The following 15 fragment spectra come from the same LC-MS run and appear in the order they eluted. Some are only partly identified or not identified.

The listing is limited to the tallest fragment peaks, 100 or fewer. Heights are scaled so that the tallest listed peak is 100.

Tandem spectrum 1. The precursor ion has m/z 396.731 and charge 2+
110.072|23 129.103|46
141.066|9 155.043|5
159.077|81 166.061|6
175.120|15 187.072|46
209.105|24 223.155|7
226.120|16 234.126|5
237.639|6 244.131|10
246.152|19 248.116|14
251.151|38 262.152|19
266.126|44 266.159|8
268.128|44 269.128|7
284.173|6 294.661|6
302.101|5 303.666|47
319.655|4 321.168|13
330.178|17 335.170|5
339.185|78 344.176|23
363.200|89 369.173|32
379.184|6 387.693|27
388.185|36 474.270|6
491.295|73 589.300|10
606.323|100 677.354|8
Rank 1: unassigned

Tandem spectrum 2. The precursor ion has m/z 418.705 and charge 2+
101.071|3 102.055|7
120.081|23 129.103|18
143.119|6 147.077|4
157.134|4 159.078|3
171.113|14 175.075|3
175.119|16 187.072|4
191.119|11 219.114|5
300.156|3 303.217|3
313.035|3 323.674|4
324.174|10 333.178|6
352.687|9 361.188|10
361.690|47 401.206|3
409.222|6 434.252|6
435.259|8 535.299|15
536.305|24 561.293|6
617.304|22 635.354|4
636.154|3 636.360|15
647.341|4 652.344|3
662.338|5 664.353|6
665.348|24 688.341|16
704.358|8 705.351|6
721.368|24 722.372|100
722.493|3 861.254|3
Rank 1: no reliable match
Some peaks fit a peptide that may have been co-isolated: LGETMKR (2+, m/z 417.73): b2 171.113, y1 175.119, b3 300.156, b4 401.206, y3 434.252, y4 535.299, y6 721.368

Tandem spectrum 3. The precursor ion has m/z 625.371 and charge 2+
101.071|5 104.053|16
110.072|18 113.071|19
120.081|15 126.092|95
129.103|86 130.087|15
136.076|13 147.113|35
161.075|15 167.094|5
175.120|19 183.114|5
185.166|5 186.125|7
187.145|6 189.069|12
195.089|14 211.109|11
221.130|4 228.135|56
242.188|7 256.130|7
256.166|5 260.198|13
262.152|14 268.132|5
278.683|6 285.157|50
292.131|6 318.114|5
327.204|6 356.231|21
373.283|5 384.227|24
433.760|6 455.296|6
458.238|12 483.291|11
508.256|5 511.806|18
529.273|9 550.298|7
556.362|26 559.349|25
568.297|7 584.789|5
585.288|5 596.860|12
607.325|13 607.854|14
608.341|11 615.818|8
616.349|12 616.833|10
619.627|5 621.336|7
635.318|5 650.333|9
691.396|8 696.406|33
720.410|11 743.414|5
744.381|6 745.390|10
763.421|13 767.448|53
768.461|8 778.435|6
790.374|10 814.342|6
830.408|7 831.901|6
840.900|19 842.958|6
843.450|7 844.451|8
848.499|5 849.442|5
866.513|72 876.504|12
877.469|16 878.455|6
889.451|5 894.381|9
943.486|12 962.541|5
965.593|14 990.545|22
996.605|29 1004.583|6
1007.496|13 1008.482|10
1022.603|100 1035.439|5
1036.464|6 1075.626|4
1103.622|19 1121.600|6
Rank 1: GK(ac)GVVAHGELLK - 95%
Elemental formula: C56H96N16O16
Protein match: Universal stress protein family (DVU_2100, Q72A97)
Ions assigned: [(147.113, "y1"), (260.198, "y2"), (373.283, "y3"), (559.349, "y5"), (696.406, "y6"), (767.448, "y7"), (866.513, "y8"), (433.760, "y8 2+"), (965.593, "y9"), (1022.603, "y10"), (511.806, "y10 2+"), (596.860, "y11 2+"), (228.135, "b2"), (285.157, "b3"), (384.227, "b4"), (483.291, "b5"), (691.396, "b7"), (990.545, "b10"), (1103.622, "b11"), (129.103, "y1-H2O"), (130.087, "y1-NH3"), (242.188, "y2-H2O"), (848.499, "y8-H2O"), (1004.583, "y10-H2O"), (211.109, "b2-NH3"), (268.132, "b3-NH3"), (356.231, "a4"), (455.296, "a5"), (962.541, "a10"), (1075.626, "a11"), (167.094, "int(HG-CO)"), (195.089, "int(HG)"), (256.166, "int(GVV)"), (327.204, "int(K(ac)GV)"), (110.072, "immonium H"), (126.092, "immonium K(ac)-NH3")]

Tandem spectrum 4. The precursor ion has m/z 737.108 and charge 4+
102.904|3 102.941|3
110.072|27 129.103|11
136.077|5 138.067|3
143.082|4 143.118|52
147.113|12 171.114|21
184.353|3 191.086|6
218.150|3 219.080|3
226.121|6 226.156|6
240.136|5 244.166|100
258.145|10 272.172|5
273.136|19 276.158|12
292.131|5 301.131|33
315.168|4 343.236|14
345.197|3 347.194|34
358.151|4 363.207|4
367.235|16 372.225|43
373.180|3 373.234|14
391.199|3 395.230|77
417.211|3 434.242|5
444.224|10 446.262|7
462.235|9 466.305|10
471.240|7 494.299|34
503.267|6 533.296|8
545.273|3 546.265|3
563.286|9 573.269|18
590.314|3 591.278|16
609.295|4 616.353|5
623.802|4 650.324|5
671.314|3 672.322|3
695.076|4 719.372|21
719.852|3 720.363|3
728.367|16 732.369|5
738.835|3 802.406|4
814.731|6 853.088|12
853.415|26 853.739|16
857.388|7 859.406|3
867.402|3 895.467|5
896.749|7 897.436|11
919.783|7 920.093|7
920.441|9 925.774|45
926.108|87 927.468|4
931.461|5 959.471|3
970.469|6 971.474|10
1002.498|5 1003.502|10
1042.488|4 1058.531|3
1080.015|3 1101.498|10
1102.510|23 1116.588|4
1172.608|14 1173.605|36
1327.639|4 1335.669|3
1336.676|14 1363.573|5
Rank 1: unidentified
Some peaks fit a peptide that may have been co-isolated: HYGLAEADLMPGAK (2+, m/z 736.87): y1 147.113, y2 218.150, b2 301.131, b3 358.151, y4 372.225, y5 503.267, b6 671.314, y9 931.461, b9 970.469, y10 1002.498, b10 1101.498, y13 1335.669

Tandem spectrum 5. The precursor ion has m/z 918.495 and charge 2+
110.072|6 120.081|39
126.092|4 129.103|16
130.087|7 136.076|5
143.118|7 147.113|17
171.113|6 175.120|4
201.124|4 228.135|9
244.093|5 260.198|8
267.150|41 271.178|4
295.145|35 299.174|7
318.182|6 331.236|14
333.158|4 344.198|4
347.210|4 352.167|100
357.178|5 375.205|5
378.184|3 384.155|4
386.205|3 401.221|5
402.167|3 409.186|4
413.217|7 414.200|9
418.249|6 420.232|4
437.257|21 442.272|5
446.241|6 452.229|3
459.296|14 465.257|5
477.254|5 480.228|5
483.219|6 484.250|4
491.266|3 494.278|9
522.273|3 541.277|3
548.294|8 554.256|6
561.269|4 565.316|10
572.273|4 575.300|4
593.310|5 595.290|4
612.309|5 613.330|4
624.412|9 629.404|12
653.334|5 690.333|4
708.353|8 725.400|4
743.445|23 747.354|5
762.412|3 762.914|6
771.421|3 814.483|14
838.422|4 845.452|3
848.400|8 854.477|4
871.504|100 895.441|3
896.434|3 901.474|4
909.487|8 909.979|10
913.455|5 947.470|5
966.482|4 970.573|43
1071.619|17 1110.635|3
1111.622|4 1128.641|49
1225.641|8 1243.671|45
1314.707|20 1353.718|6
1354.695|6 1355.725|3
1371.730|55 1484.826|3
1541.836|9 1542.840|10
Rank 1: FFGLGADGTVGANK(ac)QAIK - 99%
Elemental formula: C83H130N22O25
Protein match: Pyruvate:ferredoxin oxidoreductase (poR, Q726T1)
Ions assigned: [(147.113, "y1"), (260.198, "y2"), (331.236, "y3"), (459.296, "y4"), (629.404, "y5"), (743.445, "y6"), (814.483, "y7"), (871.504, "y8"), (970.573, "y9"), (1071.619, "y10"), (1128.641, "y11"), (1243.671, "y12"), (1314.707, "y13"), (1371.730, "y14"), (1484.826, "y15"), (1541.836, "y16"), (771.421, "y16 2+"), (295.145, "b2"), (352.167, "b3"), (465.257, "b4"), (522.273, "b5"), (593.310, "b6"), (129.103, "y1-H2O"), (130.087, "y1-NH3"), (442.272, "y4-NH3"), (854.477, "y8-NH3"), (1110.635, "y11-H2O"), (1111.622, "y11-NH3"), (613.330, "y12-H2O 2+"), (1353.718, "y14-H2O"), (1354.695, "y14-NH3"), (762.412, "y16-H2O 2+"), (762.914, "y16-NH3 2+"), (575.300, "b6-H2O"), (690.333, "b7-H2O"), (747.354, "b8-H2O"), (848.400, "b9-H2O"), (947.470, "b10-H2O"), (267.150, "a2"), (437.257, "a4"), (494.278, "a5"), (565.316, "a6"), (909.487, "p-H2O 2+"), (909.979, "p-NH3 2+"), (171.113, "int(GL)"), (201.124, "int(TV)"), (228.135, "int(GLG)"), (244.093, "int(GAD)"), (271.178, "int(K(ac)Q-CO)"), (299.174, "int(K(ac)Q)"), (318.182, "int(FGL)"), (357.178, "int(LGAD)"), (375.205, "int(FGLG)"), (413.217, "int(NK(ac)Q)"), (484.250, "int(ANK(ac)Q)"), (120.081, "immonium F"), (126.092, "immonium K(ac)-NH3"), (143.118, "immonium K(ac)"), (1542.840, "y16 13C")]

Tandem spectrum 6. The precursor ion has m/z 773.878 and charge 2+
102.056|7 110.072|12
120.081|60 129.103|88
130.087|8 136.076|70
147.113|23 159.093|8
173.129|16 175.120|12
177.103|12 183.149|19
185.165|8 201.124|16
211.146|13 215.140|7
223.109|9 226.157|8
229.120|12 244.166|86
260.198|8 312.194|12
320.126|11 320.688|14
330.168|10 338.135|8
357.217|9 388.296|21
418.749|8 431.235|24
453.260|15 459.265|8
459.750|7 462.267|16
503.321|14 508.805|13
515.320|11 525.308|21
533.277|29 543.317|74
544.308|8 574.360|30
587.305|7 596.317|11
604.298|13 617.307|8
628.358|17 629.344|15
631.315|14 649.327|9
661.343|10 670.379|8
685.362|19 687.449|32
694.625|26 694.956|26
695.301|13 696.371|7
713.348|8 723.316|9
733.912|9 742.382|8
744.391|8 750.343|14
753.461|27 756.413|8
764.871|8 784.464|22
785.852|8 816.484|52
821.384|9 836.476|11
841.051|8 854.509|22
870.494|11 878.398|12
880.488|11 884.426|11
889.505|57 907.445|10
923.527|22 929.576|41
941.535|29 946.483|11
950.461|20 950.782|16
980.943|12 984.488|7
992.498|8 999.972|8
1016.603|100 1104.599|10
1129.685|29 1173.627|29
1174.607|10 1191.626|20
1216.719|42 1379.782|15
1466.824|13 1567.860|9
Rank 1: unidentified
Some peaks fit a peptide that may have been co-isolated: KVESVPLTSYSISLEIADKLK (3+, m/z 774.11): y1 147.113, y2 260.198, y4 503.321, b5 543.317, y5 574.360, y7 816.484, b9 941.535, y9 1016.603, b10 1104.599, y10 1129.685, b11 1191.626, y11 1216.719, y12 1379.782, y14 1567.860

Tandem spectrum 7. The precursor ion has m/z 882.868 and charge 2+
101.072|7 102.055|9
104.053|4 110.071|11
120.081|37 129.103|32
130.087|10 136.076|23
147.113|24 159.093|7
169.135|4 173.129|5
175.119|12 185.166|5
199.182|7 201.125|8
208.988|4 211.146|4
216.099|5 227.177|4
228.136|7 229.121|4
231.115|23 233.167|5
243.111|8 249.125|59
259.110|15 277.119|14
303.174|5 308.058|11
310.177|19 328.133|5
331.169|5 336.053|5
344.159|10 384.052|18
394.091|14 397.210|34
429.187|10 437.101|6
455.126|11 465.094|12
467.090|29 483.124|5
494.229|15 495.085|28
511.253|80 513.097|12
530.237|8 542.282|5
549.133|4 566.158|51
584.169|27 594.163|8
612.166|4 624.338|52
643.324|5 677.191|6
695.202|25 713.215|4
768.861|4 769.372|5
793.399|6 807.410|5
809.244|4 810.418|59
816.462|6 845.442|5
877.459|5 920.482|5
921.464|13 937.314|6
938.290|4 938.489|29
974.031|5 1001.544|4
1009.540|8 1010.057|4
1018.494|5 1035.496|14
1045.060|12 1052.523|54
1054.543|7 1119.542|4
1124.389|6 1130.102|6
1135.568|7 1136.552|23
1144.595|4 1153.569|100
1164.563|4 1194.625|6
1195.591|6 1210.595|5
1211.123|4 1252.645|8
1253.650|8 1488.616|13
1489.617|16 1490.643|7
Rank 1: unassigned

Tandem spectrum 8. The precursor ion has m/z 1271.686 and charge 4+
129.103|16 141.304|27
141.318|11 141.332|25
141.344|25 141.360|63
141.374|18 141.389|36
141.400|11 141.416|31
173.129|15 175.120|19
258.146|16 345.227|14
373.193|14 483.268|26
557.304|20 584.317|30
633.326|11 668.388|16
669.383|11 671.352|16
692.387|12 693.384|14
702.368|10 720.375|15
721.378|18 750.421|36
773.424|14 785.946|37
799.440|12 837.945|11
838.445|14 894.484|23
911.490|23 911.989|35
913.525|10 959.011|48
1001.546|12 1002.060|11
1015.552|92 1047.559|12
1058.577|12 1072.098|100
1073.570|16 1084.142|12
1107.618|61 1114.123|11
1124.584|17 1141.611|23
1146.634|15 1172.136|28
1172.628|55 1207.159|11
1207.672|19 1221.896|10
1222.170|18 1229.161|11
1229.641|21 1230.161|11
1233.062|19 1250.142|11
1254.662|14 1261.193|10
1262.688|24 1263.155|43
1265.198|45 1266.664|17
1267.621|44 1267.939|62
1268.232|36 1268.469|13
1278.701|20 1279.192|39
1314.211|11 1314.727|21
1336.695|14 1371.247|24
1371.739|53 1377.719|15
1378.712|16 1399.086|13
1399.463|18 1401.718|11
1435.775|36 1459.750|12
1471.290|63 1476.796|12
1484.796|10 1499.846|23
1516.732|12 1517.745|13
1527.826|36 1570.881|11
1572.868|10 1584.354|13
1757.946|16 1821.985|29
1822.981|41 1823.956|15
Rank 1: unknown

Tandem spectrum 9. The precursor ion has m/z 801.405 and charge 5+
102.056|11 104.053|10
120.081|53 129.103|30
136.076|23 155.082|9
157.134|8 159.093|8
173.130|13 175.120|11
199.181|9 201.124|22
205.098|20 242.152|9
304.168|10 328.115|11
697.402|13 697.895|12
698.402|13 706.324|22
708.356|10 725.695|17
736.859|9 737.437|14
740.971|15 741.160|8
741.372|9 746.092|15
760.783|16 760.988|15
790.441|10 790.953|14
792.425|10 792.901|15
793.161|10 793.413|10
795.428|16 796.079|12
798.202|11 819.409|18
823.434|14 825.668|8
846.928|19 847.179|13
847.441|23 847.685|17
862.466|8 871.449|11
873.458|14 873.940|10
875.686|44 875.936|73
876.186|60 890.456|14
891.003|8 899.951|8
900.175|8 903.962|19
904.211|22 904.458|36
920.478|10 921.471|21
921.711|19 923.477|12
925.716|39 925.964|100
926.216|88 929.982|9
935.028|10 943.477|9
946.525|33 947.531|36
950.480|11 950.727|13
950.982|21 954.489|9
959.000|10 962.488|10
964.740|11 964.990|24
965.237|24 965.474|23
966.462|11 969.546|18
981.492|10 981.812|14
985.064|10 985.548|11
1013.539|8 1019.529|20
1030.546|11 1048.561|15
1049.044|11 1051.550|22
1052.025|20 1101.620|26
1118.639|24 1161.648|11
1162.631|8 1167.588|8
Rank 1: unassigned

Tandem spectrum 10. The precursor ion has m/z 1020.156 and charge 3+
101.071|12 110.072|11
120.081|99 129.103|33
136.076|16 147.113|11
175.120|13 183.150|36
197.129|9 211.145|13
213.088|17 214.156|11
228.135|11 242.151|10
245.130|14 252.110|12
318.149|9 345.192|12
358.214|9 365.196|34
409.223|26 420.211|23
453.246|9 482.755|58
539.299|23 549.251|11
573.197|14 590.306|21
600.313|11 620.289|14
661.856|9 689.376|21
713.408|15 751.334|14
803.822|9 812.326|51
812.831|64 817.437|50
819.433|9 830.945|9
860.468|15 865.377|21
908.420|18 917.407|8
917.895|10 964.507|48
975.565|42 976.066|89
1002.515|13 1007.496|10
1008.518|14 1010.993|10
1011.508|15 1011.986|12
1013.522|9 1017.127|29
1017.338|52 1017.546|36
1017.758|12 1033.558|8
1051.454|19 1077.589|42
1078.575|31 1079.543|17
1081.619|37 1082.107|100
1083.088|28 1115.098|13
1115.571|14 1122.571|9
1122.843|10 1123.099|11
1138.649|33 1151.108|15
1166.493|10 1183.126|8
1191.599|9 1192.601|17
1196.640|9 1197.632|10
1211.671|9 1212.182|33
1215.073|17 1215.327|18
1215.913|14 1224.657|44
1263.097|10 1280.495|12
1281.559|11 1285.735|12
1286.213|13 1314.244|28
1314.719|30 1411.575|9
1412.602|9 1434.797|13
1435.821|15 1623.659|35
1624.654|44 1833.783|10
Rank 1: unassigned

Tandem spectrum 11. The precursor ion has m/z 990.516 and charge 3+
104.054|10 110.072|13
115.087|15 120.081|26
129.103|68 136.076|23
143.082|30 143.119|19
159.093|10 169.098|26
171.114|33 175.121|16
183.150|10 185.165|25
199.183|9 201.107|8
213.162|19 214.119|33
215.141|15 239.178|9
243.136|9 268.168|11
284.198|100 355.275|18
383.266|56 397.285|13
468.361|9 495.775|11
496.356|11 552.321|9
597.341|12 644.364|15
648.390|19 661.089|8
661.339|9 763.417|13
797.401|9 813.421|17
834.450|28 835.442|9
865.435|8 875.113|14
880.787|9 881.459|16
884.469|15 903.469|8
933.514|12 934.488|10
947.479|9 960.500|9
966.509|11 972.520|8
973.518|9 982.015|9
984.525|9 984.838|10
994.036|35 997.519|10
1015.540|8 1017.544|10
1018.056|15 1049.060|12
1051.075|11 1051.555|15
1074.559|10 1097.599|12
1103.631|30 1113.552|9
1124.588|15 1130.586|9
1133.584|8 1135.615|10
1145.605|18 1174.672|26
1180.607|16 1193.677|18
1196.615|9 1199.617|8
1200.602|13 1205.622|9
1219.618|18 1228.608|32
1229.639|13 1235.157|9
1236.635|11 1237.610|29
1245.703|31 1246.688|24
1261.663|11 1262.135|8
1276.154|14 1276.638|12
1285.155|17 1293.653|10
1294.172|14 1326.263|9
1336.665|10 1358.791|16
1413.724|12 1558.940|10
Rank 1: unidentified

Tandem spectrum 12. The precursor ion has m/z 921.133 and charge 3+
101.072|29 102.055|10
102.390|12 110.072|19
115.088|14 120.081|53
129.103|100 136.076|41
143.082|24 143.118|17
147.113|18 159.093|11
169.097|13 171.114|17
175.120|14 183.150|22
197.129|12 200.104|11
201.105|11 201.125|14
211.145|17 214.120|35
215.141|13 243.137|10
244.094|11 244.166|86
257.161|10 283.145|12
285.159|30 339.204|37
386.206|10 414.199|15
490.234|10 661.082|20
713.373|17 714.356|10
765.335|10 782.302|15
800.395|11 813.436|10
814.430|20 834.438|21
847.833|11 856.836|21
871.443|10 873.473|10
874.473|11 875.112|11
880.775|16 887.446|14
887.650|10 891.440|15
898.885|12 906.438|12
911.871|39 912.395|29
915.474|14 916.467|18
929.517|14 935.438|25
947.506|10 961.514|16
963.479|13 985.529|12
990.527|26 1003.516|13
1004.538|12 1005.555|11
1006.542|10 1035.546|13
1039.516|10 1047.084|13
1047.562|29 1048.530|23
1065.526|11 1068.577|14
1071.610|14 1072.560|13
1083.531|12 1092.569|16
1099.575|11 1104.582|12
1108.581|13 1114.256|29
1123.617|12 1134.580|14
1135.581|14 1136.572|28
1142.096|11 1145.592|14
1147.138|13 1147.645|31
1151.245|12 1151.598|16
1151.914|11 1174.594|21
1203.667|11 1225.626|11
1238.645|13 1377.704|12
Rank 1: none found

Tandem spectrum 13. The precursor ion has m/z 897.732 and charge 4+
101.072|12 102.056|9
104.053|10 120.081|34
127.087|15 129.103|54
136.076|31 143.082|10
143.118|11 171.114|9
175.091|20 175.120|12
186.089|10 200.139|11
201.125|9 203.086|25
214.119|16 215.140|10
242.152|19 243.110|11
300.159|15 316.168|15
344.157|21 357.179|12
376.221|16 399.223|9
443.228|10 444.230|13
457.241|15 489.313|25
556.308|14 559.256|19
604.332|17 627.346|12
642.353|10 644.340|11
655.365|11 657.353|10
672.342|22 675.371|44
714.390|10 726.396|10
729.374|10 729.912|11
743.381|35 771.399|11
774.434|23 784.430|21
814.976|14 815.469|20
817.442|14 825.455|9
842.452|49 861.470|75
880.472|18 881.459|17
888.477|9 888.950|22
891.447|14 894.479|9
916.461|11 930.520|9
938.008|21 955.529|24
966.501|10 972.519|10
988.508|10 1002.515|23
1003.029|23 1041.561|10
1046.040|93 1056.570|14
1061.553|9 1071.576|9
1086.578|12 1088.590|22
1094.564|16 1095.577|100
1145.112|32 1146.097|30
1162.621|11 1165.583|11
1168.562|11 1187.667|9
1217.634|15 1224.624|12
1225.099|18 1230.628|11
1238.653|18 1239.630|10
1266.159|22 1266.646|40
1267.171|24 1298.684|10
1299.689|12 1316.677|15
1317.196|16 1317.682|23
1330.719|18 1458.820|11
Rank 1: unknown
Some peaks fit a peptide that may have been co-isolated: AMLQDIAVLTGGQVVSEDMGIKLENISVADLGTAK (4+, m/z 897.47): b2 203.086, b3 316.168, y4 376.221, b4 444.230, b5 559.256, y6 604.332, b6 672.342, y7 675.371, b7 743.381, y8 774.434, y9 861.470, b9 955.529, b10 1056.570, y11 1088.590, y12 1217.634, b13 1298.684, y13 1330.719, y14 1458.820

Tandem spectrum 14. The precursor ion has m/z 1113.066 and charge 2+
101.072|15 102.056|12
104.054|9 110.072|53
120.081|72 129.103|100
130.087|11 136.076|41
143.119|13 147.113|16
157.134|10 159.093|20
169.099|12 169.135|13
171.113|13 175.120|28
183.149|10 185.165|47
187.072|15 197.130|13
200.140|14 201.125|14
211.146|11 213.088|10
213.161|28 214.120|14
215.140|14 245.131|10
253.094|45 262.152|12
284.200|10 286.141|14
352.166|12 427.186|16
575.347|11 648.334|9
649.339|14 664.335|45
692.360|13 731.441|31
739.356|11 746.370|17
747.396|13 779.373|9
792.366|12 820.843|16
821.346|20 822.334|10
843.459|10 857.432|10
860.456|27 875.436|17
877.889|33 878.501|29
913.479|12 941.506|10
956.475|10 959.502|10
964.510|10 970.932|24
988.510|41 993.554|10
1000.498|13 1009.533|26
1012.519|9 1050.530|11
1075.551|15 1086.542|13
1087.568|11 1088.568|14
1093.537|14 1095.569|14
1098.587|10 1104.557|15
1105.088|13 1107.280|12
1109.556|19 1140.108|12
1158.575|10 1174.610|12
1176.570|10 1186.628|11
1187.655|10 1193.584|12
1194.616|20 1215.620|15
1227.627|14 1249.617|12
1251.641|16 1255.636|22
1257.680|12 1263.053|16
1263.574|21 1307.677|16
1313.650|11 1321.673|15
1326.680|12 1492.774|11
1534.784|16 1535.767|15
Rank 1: unassigned

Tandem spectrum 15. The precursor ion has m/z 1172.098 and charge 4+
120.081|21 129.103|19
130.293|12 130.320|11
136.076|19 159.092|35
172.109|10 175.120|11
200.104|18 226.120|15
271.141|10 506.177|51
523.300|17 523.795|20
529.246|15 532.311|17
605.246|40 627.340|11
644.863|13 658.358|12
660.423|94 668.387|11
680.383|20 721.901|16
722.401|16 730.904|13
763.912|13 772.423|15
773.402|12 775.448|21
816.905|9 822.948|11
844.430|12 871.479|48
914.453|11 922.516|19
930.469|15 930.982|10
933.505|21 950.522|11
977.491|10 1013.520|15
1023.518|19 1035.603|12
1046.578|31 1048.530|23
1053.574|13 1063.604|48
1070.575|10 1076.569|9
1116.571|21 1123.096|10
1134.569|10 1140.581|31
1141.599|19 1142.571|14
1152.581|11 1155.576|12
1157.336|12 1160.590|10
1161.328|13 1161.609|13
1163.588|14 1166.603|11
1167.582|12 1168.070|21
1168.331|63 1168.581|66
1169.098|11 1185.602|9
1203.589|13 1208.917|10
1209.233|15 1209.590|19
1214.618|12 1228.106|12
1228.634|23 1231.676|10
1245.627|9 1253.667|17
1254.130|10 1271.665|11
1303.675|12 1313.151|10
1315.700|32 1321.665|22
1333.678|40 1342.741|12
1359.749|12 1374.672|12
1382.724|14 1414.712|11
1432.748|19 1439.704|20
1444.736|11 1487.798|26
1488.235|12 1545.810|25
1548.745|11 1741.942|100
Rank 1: unknown

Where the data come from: Species in the dataset: Nitratidesulfovibrio vulgaris str. Hildenborough and Methanococcus maripaludis S2. Recorded for this sample: material: whole cells; medium: CCMA medium, anaerobic, 37 °C; time: stationary phase. Proteolytic enzyme: trypsin. Instrument used: Orbitrap Exploris 480. Fragmentation used: HCD.